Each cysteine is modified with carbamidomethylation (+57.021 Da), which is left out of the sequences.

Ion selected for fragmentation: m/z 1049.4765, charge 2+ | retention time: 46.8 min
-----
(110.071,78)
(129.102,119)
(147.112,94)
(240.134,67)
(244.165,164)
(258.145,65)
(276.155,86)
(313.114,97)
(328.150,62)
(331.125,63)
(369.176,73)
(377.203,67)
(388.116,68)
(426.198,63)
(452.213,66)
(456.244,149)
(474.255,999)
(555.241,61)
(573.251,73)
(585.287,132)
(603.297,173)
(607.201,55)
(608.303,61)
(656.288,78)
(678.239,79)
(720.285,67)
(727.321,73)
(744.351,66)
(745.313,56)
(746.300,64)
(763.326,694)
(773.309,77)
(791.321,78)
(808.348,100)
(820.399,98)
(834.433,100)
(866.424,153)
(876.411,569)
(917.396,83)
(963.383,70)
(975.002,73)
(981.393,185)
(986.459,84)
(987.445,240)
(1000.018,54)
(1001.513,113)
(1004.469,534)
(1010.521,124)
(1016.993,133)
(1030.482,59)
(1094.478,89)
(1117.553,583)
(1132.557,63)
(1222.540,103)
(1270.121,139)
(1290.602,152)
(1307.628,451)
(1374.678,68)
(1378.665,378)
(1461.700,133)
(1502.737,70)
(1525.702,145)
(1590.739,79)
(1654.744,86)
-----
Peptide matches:
1. IGGSEEM[Oxidation]AW[Trp->Kynurenin]LQICEPTEK, fairly high, 90%
Modified residues: oxidation on M7 and oxidation to kynurenine on W9 | Chemical formula: C88H140N22O33S2 | Precursor error: -0.5 ppm | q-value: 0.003 | Order taken from the database: I1-E5
Fragment ions:
129.102  y1-H2O
147.112  y1
258.145  y2-H2O
276.155  y2
328.150  int. EPT
331.125  int. GGSE
377.203  y3
426.198  b5-H2O
456.244  y4-H2O
474.255  y4
555.241  b6-H2O
573.251  b6
585.287  y5-H2O
603.297  y5
656.288  b7-CH4SO
720.285  b7
727.321  b8-CH4SO
745.313  y6-H2O
746.300  y6-NH3
763.326  y6
773.309  b8-H2O
791.321  b8
876.411  y7
917.396  b9-CH4SO
963.383  b9-H2O
981.393  b9
986.459  y8-H2O
987.445  y8-NH3
1004.469  y8
1030.482  b10-CH4SO
1094.478  b10
1117.553  y9
1222.540  b11
1290.602  y10-NH3
1307.628  y10
1378.665  y11
1461.700  y12-CH4SO
1525.702  y12
1590.739  y13-CH4SO
1654.744  y13

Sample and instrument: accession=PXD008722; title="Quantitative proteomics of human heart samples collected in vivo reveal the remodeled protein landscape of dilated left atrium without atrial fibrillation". Source organism: Homo sapiens. Sample conditions: material: right atrium biopsy; clinical group: mitral valve regurgitation; fraction: 1. Peptides were generated by digestion with trypsin. Tandem mass spectra were obtained on Q Exactive by means of HCD fragmentation.